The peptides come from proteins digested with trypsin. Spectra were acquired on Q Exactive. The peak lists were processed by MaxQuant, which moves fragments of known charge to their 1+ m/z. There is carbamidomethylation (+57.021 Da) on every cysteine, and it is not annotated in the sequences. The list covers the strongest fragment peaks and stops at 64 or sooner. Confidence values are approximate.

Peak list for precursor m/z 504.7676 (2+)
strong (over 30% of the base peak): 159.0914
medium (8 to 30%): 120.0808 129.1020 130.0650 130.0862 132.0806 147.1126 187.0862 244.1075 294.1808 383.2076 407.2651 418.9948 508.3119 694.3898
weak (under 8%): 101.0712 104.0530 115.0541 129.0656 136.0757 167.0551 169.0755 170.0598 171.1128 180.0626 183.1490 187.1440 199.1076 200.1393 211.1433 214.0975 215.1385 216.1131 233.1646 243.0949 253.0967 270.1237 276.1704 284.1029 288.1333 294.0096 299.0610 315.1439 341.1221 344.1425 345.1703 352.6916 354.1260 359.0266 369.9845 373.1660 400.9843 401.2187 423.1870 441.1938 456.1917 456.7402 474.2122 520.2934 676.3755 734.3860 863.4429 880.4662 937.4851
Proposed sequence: AGWWTLFK
How sure: confident, 99%
Elemental formula: C52H69N11O10; Error: -2.2 ppm; Bond coverage: 7 of 7
Peaks accounted for:
147.1126: y1
294.1808: y2
407.2651: y3
508.3119: y4
694.3898: y5
880.4662: y6
937.4851: y7
129.0656: b2
315.1439: b3
129.1020: y1-18
130.0862: y1-17
276.1704: y2-18
676.3755: y5-18
863.4429: y6-17
101.0712: a2
187.1440: int(TL-28)
215.1385: int(TL)
216.1131: int(GW-28)
244.1075: int(GW)
270.1237: int(WT-18)
288.1333: int(WT)
345.1703: int(WW-28)
373.1660: int(WW)
383.2076: int(WTL-18)
401.2187: int(WTL)
474.2122: int(WWT)
120.0808: immonium F
159.0914: immonium W